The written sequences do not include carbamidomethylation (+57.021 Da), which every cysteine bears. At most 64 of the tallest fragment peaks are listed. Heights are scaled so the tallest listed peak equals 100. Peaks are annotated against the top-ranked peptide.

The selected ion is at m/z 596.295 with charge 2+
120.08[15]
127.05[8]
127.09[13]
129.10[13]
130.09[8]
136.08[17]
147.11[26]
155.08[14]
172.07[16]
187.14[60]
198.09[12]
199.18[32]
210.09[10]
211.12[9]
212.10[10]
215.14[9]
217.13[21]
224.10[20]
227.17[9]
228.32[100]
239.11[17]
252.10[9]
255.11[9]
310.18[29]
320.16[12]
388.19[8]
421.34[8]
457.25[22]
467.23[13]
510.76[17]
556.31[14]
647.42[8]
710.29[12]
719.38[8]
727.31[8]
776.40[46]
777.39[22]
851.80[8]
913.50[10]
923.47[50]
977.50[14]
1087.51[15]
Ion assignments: 147.11 is y1 +K; 310.18 is y2 +Y; 457.25 is y3 +F; 556.31 is y4 +V; 719.38 is y5 +Y; 776.40 is y6 +G; 923.47 is y7 +F; 510.76 is y8^2 +P; 172.07 is b2 +NG; 129.10 is y1-H2O; 130.09 is y1-NH3; 252.10 is b3-NH3; 320.16 is internal-GYV; 467.23 is internal-FGYV; 120.08 is imm(F); 136.08 is imm(Y)
Peptide: NGPFGYVFYK (prob. 99%)
Chemical formula: C60H78N12O14
Matched intensity: 40%
Cleavages seen: 8 of 9
Precursor neutral mass: 1190.575 Da
Order taken from the database: N1-G2

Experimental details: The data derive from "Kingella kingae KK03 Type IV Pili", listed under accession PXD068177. Sample from Kingella kingae PYKK081. Recorded for this sample: strain: KK03; genotype: wild type; material: purified type IV pili; medium: chocolate agar. Digestion enzyme: trypsin. The peptides were measured on Orbitrap Exploris 480.